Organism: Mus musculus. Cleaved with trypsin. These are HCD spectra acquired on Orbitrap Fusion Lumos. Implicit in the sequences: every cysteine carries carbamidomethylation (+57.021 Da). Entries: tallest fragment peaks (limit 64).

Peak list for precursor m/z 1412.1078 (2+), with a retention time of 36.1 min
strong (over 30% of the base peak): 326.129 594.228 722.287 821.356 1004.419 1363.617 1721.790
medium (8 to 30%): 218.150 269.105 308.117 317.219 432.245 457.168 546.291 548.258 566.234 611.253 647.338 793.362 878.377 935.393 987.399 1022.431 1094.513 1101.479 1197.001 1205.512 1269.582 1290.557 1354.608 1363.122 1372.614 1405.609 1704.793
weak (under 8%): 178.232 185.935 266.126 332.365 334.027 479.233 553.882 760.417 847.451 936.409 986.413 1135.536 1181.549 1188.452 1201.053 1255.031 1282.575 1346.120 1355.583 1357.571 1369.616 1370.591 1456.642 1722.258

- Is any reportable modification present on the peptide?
  Yes. What should be reported: phosphorylation on S10.

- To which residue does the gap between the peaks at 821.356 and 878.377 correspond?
  With a residue mass of 57.021, glycine (G) matches the gap of 57.021.

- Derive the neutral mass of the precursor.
  Neutral mass = 2 × (m/z − 1.00728) = 2822.201 Da.

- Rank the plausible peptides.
  GMHMHQVGGS(+79.97)PPASSTSSCSLTNDVAK, highly likely; alternatively GMHMHQVGGSPPAS(+79.97)STSSCSLTNDVAK, less likely

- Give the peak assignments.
  218.150  y2
317.219  y3
432.245  y4
546.291  y5
647.338  y6
760.417  y7
847.451  y8
1094.513  y10
1181.549  y11
1369.616  y13
1456.642  y14
1721.790  y17
326.129  b3
457.168  b4
594.228  b5
722.287  b6
821.356  b7
878.377  b8
935.393  b9
1704.793  y17-NH3
308.117  b3-H2O
1004.419  b10-H3PO4
1101.479  b11-H3PO4
566.234  a5
793.362  a7
1363.122  prec-H3PO4++
266.126  internal HQ
269.105  internal MH